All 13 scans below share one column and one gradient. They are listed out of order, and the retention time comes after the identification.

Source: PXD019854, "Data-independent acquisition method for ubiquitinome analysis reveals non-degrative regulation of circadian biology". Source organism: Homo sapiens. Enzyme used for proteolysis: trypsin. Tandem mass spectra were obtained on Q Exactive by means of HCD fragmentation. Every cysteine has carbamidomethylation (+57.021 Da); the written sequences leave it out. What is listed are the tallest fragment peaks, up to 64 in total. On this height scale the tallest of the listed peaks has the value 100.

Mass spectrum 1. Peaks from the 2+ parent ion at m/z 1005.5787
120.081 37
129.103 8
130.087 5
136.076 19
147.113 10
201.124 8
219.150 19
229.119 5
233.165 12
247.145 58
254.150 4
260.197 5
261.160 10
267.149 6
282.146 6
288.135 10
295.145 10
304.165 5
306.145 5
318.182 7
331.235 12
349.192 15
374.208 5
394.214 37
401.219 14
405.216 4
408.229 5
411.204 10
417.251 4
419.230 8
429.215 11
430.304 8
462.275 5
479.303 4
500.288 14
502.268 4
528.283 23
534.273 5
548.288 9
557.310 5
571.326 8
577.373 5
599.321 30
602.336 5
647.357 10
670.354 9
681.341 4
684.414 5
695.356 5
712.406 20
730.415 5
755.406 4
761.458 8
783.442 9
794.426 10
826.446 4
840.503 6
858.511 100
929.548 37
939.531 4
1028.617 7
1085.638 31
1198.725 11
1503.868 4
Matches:
1. VFFIGTFLGVAPPSFVAIK (confidence 99%)
Matched peaks: 147.113 [y1 +K]; 260.197 [y2 +I]; 331.235 [y3 +A]; 430.304 [y4 +V]; 577.373 [y5 +F]; 761.458 [y7 +PS]; 858.511 [y8 +P]; 929.548 [y9 +A]; 1028.617 [y10 +V]; 1085.638 [y11 +G]; 1198.725 [y12 +L]; 1503.868 [y15 +GTF]; 247.145 [b2 +VF]; 394.214 [b3 +F]; 129.103 [y1-H2O]; 130.087 [y1-NH3]; 840.503 [y8-H2O]; 647.357 [b6-H2O]; 794.426 [b7-H2O]; 219.150 [a2]; 233.165 [int. FI-CO]; 261.160 [int. FI]; 267.149 [int. FF-CO]; 282.146 [int. PPS]; 288.135 [int. GTF-H2O]; 295.145 [int. FF]; 306.145 [int. GTF]; 318.182 [int. FIG]; 405.216 [int. SFVA]; 408.229 [int. FFI]; 417.251 [int. FLGV]; 419.230 [int. FIGT]; 429.215 [int. PPSF]; 502.268 [int. PSFVA]; 528.283 [int. PPSFV]; 599.321 [int. PPSFVA]; 120.081 [imm(F)]
RT (min): 110.0

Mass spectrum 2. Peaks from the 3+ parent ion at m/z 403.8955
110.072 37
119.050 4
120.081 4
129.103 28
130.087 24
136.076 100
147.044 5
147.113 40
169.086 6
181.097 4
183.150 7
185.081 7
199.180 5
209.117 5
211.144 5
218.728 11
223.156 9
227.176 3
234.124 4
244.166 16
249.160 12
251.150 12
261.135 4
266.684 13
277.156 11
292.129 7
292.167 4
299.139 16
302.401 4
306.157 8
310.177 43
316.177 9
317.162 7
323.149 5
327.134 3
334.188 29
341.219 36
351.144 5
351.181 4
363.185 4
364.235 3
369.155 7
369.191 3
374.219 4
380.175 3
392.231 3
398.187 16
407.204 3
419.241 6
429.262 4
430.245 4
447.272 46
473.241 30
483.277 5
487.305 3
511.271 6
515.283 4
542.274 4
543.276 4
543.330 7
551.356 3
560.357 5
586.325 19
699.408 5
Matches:
1. M[Oxidation]IHILLYYK (confidence 98%)
Matched peaks: 147.113 [y1 +K]; 310.177 [y2 +Y]; 473.241 [y3 +Y]; 586.325 [y4 +L]; 699.408 [y5 +L]; 398.187 [b3 +M[Oxidation]IH]; 511.271 [b4 +I]; 129.103 [y1-H2O]; 130.087 [y1-NH3]; 292.167 [y2-H2O]; 334.188 [b3-CH4SO]; 380.175 [b3-H2O]; 447.272 [b4-CH4SO]; 560.357 [b5-CH4SO]; 483.277 [a4]; 199.180 [int. IL-CO]; 223.156 [int. IH-CO]; 227.176 [int. IL]; 249.160 [int. LY-CO]; 251.150 [int. IH]; 277.156 [int. LY]; 299.139 [int. YY-CO]; 327.134 [int. YY]; 364.235 [int. IHI]; 110.072 [imm(H)]; 136.076 [imm(Y)]
RT (min): 72.9

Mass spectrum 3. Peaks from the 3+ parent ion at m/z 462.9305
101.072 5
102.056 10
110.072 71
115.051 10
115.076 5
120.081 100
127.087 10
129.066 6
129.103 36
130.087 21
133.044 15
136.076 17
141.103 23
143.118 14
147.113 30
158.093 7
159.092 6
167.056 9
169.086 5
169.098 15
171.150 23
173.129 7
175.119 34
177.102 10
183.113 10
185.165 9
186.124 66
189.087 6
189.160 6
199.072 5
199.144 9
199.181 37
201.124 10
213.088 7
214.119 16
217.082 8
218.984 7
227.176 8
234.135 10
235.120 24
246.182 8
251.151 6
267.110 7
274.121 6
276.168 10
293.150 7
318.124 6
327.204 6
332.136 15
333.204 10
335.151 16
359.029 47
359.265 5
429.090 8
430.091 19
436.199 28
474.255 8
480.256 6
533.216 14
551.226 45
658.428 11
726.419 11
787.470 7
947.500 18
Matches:
1. NVLICEGK[GG]LVK (confidence 99%)
Matched peaks: 147.113 [y1 +K]; 246.182 [y2 +V]; 359.265 [y3 +L]; 658.428 [y5 +GK[GG]]; 787.470 [y6 +E]; 947.500 [y7 +C]; 474.255 [y7++]; 214.119 [b2 +NV]; 327.204 [b3 +L]; 129.103 [y1-H2O]; 130.087 [y1-NH3]; 186.124 [a2]; 102.056 [imm(E)]; 133.044 [imm(C(cam))]
RT (min): 53.9

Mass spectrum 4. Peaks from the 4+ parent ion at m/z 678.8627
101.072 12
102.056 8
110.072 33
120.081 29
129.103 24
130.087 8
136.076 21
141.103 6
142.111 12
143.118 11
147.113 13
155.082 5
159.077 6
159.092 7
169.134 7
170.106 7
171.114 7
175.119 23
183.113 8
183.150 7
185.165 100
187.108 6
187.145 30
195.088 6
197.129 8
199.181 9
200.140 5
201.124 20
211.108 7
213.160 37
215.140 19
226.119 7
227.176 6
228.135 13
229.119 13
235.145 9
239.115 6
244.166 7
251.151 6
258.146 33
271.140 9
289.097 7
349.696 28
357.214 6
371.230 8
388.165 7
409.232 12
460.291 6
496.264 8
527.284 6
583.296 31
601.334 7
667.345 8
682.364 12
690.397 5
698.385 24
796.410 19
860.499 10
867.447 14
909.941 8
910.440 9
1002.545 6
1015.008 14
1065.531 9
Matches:
1. IVSGIITPIHEQWEK[GG]ANVSSPHR (confidence 99%)
Matched peaks: 175.119 [y1 +R]; 409.232 [y3 +PH]; 496.264 [y4 +S]; 583.296 [y5 +S]; 682.364 [y6 +V]; 796.410 [y7 +N]; 867.447 [y8 +A]; 909.941 [y14++]; 1015.008 [y16++ +PI]; 1065.531 [y17++ +T]; 213.160 [b2 +IV]; 357.214 [b4 +SG]; 185.165 [a2]; 258.146 [int. SGI]; 371.230 [int. SGII]; 101.072 [imm(Q)]; 102.056 [imm(E)]; 110.072 [imm(H)]; 159.092 [imm(W)]; 910.440 [y14++ 13C]
RT (min): 71.1

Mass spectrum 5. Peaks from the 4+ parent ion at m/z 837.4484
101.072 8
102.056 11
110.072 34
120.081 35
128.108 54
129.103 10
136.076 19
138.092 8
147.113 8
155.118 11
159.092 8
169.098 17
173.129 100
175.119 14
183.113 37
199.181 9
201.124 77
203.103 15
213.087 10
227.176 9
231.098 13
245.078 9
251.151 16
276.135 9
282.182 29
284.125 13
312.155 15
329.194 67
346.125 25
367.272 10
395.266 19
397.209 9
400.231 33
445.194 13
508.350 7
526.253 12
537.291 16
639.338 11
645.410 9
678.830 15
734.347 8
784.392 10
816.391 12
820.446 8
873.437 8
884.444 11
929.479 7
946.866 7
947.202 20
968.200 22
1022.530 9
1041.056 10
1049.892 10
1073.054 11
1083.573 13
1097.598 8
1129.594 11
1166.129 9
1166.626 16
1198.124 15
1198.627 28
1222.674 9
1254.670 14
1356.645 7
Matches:
1. VTEDPALILHLTSVLLFQFSTHSM[Oxidation]LHAPGR (confidence 99%)
Matched peaks: 175.119 [y1 +R]; 329.194 [y3 +PG]; 400.231 [y4 +A]; 537.291 [y5 +H]; 884.444 [y8 +SM[Oxidation]L]; 1356.645 [y12]; 678.830 [y12++]; 816.391 [y14++ +FQ]; 929.479 [y16++ +LL]; 1022.530 [y18++ +SV]; 1073.054 [y19++ +T]; 1129.594 [y20++ +L]; 1198.124 [y21++ +H]; 1254.670 [y22++ +L]; 968.200 [y26+++]; 201.124 [b2 +VT]; 445.194 [b4 +ED]; 820.446 [y8-CH4SO]; 734.347 [y13-NH3++]; 784.392 [y14-CH4SO++]; 1041.056 [y19-CH4SO++]; 1097.598 [y20-CH4SO++]; 1166.129 [y21-CH4SO++]; 1222.674 [y22-CH4SO++]; 183.113 [b2-H2O]; 312.155 [b3-H2O]; 173.129 [a2]; 169.098 [int. PA]; 199.181 [int. LI-CO]; 203.103 [int. TE-CO]; 213.087 [int. DP]; 227.176 [int. LI]; 231.098 [int. TE]; 245.078 [int. ED]; 251.151 [int. LH]; 276.135 [int. FQ]; 282.182 [int. PAL]; 284.125 [int. DPA]; 346.125 [int. TED]; 395.266 [int. PALI]; 397.209 [int. DPAL]; 508.350 [int. PALIL]; 645.410 [int. PALILH]; 101.072 [imm(Q)]; 102.056 [imm(E)]; 110.072 [imm(H)]; 120.081 [imm(F)]; 1166.626 [y21-CH4SO++ 13C]; 1198.627 [y21++ 13C]
RT (min): 108.8

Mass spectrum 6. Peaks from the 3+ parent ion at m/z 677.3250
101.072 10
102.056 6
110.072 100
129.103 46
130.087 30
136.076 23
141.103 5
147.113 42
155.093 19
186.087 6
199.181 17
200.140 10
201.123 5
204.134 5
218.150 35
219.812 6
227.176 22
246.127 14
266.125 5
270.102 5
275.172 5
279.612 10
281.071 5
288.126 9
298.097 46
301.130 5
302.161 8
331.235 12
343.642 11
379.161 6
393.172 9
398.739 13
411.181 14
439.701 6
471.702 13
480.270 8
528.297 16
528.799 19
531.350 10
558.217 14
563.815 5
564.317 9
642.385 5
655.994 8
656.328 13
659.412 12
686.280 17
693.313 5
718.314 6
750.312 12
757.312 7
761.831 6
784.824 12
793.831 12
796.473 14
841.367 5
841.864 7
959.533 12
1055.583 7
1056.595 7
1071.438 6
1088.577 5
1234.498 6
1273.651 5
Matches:
1. HCIM[Oxidation]QANAEYHQSILAK (confidence 99%)
Matched peaks: 147.113 [y1 +K]; 218.150 [y2 +A]; 331.235 [y3 +L]; 531.350 [y5 +SI]; 659.412 [y6 +Q]; 796.473 [y7 +H]; 398.739 [y7++]; 959.533 [y8 +Y]; 480.270 [y8++]; 1088.577 [y9 +E]; 1273.651 [y11 +NA]; 298.097 [b2 +HC]; 411.181 [b3 +I]; 558.217 [b4 +M[Oxidation]]; 279.612 [b4++]; 686.280 [b5 +Q]; 343.642 [b5++]; 757.312 [b6 +A]; 379.161 [b6++]; 471.702 [b8++ +NA]; 1071.438 [b9 +E]; 1234.498 [b10 +Y]; 750.312 [b12++ +HQ]; 793.831 [b13++ +S]; 129.103 [y1-H2O]; 130.087 [y1-NH3]; 200.140 [y2-H2O]; 201.123 [y2-NH3]; 642.385 [y6-NH3]; 393.172 [b3-H2O]; 693.313 [b6-CH4SO]; 784.824 [b13-H2O++]; 841.367 [b14-H2O++]; 841.864 [b14-NH3++]; 270.102 [a2]; 655.994 [parent-CH4SO+++]; 186.087 [int. AN]; 199.181 [int. IL-CO]; 227.176 [int. IL]; 266.125 [int. HQ]; 301.130 [int. YH]; 101.072 [imm(Q)]; 102.056 [imm(E)]; 110.072 [imm(H)]; 136.076 [imm(Y)]; 656.328 [parent-CH4SO+++ 13C]
RT (min): 40.2

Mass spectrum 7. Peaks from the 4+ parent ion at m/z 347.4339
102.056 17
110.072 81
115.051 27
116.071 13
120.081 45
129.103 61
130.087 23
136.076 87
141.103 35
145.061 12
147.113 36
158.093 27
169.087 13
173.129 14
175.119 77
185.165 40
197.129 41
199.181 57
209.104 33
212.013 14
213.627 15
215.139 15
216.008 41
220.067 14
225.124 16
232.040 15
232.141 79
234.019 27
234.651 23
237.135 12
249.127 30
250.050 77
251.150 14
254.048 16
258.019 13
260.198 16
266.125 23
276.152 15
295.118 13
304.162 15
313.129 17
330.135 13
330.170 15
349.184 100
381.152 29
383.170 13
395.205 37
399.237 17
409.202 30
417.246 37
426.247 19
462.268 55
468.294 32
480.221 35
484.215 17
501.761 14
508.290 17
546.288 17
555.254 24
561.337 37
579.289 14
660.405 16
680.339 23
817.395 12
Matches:
1. VLDK[GG]HGDIYGR (confidence 99%)
Matched peaks: 175.119 [y1 +R]; 232.141 [y2 +G]; 395.205 [y3 +Y]; 508.290 [y4 +I]; 680.339 [y6 +GD]; 817.395 [y7 +H]; 409.202 [y7++]; 158.093 [y1-NH3]; 185.165 [a2]; 110.072 [imm(H)]; 136.076 [imm(Y)]
RT (min): 26.6

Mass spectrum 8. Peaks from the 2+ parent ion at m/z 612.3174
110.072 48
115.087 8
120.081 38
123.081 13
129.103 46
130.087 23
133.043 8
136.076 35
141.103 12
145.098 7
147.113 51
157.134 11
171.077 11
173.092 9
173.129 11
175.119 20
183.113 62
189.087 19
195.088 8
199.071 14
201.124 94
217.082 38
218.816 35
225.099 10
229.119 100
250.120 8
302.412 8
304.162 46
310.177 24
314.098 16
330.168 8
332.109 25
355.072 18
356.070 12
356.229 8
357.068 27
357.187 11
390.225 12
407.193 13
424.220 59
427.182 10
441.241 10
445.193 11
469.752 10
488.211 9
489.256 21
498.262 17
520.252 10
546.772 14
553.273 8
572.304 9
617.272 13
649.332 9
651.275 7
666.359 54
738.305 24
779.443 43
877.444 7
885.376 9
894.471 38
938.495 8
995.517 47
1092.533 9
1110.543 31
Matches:
1. LDTDLK[GG]NYK (confidence 99%)
Matched peaks: 147.113 [y1 +K]; 310.177 [y2 +Y]; 424.220 [y3 +N]; 666.359 [y4 +K[GG]]; 779.443 [y5 +L]; 390.225 [y5++]; 894.471 [y6 +D]; 995.517 [y7 +T]; 498.262 [y7++]; 1110.543 [y8 +D]; 229.119 [b2 +LD]; 330.168 [b3 +T]; 445.193 [b4 +D]; 129.103 [y1-H2O]; 130.087 [y1-NH3]; 407.193 [y3-NH3]; 649.332 [y4-NH3]; 877.444 [y6-NH3]; 489.256 [y7-H2O++]; 1092.533 [y8-H2O]; 546.772 [y8-H2O++]; 427.182 [b4-H2O]; 201.124 [a2]; 189.087 [int. DT-CO]; 199.071 [int. DT-H2O]; 217.082 [int. DT]; 314.098 [int. DTD-H2O]; 332.109 [int. DTD]; 356.229 [int. LK[GG]]; 357.187 [int. K[GG]N]; 520.252 [int. K[GG]NY]; 572.304 [int. TDLK[GG]]; 136.076 [imm(Y)]
RT (min): 34.5

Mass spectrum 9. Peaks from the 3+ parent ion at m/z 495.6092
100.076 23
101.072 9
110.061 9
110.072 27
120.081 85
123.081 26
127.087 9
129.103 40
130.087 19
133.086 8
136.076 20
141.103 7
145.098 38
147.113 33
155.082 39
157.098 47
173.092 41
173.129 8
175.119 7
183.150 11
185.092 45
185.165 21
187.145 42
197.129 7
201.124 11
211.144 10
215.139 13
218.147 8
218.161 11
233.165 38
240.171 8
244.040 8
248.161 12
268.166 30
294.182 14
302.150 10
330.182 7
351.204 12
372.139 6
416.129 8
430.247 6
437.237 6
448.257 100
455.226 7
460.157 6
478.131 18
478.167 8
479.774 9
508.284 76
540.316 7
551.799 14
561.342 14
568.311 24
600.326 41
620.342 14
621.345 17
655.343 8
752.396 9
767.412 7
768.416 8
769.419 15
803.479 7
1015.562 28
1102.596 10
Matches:
1. ATLPSPDK[GG]LPGFK (confidence 99%)
Matched peaks: 147.113 [y1 +K]; 294.182 [y2 +F]; 351.204 [y3 +G]; 448.257 [y4 +P]; 561.342 [y5 +L]; 803.479 [y6 +K[GG]]; 1015.562 [y8 +PD]; 508.284 [y8++]; 1102.596 [y9 +S]; 551.799 [y9++]; 600.326 [y10++ +P]; 173.092 [b2 +AT]; 129.103 [y1-H2O]; 130.087 [y1-NH3]; 430.247 [y4-H2O]; 155.082 [b2-H2O]; 268.166 [b3-H2O]; 145.098 [a2]; 157.098 [int. PS-CO]; 183.150 [int. LP-CO]; 185.092 [int. PS]; 187.145 [int. TL-CO]; 197.129 [int. TL-H2O]; 211.144 [int. LP]; 215.139 [int. TL]; 302.150 [int. PGF]; 455.226 [int. PDK[GG]]; 568.311 [int. PDK[GG]L]; 752.396 [int. PSPDK[GG]L]; 120.081 [imm(F)]
RT (min): 69.5

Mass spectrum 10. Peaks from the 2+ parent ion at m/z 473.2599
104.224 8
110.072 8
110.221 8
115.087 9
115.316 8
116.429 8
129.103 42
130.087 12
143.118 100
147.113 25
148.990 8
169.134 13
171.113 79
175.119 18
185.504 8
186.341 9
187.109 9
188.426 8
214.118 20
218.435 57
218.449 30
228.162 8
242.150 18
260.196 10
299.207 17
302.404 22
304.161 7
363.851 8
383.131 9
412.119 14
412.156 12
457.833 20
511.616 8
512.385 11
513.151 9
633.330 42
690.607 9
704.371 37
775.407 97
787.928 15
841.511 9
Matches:
1. AVAASK[GG]ER (confidence 98%)
Matched peaks: 175.119 [y1 +R]; 304.161 [y2 +E]; 633.330 [y4 +SK[GG]]; 704.371 [y5 +A]; 775.407 [y6 +A]; 171.113 [b2 +AV]; 242.150 [b3 +A]; 143.118 [a2]
RT (min): 9.6

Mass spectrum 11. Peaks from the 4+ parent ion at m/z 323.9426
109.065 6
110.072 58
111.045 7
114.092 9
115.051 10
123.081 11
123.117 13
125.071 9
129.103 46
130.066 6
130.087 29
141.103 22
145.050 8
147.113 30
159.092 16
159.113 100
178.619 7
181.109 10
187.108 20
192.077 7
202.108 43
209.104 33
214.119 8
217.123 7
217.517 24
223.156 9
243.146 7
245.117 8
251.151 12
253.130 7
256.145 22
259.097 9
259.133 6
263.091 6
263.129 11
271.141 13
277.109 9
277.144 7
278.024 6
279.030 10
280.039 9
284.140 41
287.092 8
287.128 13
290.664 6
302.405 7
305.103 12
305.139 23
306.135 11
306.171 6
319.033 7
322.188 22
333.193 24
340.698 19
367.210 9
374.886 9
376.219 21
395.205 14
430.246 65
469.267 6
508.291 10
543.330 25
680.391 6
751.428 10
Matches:
1. LK[GG]SVAHLPWK (confidence 99%)
Matched peaks: 147.113 [y1 +K]; 333.193 [y2 +W]; 430.246 [y3 +P]; 543.330 [y4 +L]; 680.391 [y5 +H]; 340.698 [y5++]; 751.428 [y6 +A]; 376.219 [y6++]; 469.267 [y8++ +SV]; 178.619 [b2++ +LK[GG]]; 129.103 [y1-H2O]; 130.087 [y1-NH3]; 322.188 [int. AHL]; 395.205 [int. SVAH]; 110.072 [imm(H)]; 159.092 [imm(W)]
RT (min): 55.9

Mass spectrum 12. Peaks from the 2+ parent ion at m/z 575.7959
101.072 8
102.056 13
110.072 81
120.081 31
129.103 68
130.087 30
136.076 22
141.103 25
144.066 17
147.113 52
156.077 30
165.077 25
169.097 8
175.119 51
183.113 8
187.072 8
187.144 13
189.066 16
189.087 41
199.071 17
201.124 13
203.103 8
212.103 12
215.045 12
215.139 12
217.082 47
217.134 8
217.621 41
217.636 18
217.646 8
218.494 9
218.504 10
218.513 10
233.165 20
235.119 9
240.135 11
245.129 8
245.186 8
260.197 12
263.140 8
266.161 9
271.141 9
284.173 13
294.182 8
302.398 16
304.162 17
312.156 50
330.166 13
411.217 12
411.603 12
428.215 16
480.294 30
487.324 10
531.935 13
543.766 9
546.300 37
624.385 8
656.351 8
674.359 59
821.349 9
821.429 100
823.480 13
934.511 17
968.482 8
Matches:
1. DTIFQK[GG]ER (confidence 99%)
Matched peaks: 175.119 [y1 +R]; 304.162 [y2 +E]; 546.300 [y3 +K[GG]]; 674.359 [y4 +Q]; 821.429 [y5 +F]; 411.217 [y5++]; 934.511 [y6 +I]; 217.082 [b2 +DT]; 330.166 [b3 +I]; 656.351 [y4-H2O]; 199.071 [b2-H2O]; 312.156 [b3-H2O]; 189.087 [a2]; 101.072 [imm(Q)]; 102.056 [imm(E)]; 120.081 [imm(F)]
RT (min): 29.5

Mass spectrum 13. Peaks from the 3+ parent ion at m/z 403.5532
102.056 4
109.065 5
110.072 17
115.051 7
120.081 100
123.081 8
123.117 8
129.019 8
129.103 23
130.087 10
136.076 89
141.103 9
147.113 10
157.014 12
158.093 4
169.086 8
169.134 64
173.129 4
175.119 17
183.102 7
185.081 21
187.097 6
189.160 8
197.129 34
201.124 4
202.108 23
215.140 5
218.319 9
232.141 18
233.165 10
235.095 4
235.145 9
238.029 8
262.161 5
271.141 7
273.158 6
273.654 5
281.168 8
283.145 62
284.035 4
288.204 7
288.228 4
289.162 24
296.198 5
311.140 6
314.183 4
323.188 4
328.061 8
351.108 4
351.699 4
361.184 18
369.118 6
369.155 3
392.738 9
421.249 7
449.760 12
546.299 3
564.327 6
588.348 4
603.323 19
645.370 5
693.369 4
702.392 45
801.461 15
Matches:
1. FYPVVK[GG]EGR (confidence 99%)
Matched peaks: 175.119 [y1 +R]; 232.141 [y2 +G]; 361.184 [y3 +E]; 603.323 [y4 +K[GG]]; 702.392 [y5 +V]; 351.699 [y5++]; 801.461 [y6 +V]; 449.760 [y7++ +P]; 311.140 [b2 +FY]; 158.093 [y1-NH3]; 283.145 [a2]; 169.134 [int. PV-CO]; 197.129 [int. PV]; 296.198 [int. PVV]; 102.056 [imm(E)]; 120.081 [imm(F)]; 136.076 [imm(Y)]
RT (min): 39.0